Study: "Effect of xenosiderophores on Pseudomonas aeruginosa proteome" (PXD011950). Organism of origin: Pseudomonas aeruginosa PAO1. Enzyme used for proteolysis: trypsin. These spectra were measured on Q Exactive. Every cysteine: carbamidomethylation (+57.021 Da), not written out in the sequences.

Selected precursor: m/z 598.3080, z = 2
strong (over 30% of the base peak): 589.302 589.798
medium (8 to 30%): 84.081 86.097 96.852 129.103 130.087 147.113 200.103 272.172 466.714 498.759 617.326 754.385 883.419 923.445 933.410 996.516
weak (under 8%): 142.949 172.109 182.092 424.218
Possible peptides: {"QALEHNEQVK": 0.99}
Mods: none
Theoretical neutral mass: 1194.5993 Da
Error: +1.8 ppm
Share of listed intensity explained: 86%
Cleavages seen: 4 of 9
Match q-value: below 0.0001
Protein match: Integration host factor subunit alpha (ihfA, Q51472)
Residues: 37-46
Order not shown by the fragments: Q1-A2, L3-E4, N6-V9
Fragment assignments: [(147.113, "y1"), (617.326, "y5"), (754.385, "y6"), (996.516, "y8"), (498.759, "y8++"), (200.103, "b2"), (129.103, "y1-H2O"), (130.087, "y1-NH3"), (182.092, "b2-H2O"), (424.218, "b4-H2O"), (933.410, "b8-NH3"), (466.714, "b8-H2O++"), (172.109, "a2"), (589.302, "parent-H2O++"), (589.798, "parent-NH3++"), (84.081, "imm(K-NH3)"), (86.097, "imm(L/I)")]